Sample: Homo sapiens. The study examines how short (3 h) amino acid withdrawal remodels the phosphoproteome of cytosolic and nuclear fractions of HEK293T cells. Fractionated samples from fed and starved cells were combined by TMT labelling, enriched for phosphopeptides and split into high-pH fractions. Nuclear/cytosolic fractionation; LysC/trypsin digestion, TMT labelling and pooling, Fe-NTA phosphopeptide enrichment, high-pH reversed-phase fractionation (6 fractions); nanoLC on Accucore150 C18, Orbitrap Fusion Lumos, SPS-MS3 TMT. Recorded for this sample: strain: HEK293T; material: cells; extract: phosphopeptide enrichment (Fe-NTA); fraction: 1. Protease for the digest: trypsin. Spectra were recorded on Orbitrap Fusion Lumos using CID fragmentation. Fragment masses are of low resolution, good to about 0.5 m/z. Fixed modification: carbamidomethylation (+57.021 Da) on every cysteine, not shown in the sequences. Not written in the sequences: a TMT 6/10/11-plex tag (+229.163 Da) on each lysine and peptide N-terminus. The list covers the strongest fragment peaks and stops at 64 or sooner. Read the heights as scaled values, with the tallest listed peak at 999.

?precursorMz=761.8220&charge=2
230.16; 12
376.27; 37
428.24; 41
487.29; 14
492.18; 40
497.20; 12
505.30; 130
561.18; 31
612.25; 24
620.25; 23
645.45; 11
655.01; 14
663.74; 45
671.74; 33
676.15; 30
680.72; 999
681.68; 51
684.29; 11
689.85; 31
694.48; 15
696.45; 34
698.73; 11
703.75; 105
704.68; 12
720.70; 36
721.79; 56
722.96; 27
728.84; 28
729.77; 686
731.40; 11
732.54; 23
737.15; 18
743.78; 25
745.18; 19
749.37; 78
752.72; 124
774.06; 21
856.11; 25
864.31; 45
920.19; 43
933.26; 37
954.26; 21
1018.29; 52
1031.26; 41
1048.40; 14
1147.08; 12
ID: M[Oxidation]DS[Phospho]DEDEK
Certainty: confident, 99%
Modified residues: oxidation on M1 and phosphorylation on S3 | Molecular formula: C52[13C]8H98N11[15N]2O28PS | Monoisotopic mass: 1521.6312 Da | Precursor error: -1.1 ppm | Matched intensity: 23% | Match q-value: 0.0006 | Protein match: Protein IWS1 homolog (IWS1, Q96ST2) | Species: Homo sapiens | Measured neutral mass: 1521.629 Da | Residues the ladder does not order: M1-D2
Peak assignments:
ion	m/z
y_1	376.27
y_2	505.30
y_3	620.25
y_4	749.37
y_5	864.31
y_6	1031.26
b_2	492.18
b_6	1018.29
y_6-H3PO4	933.26
y_7-H3PO4	1048.40
b_3-H3PO4	561.18
b_4-H3PO4	676.15
b_6-H3PO4	920.19
parent-H2O^2	752.72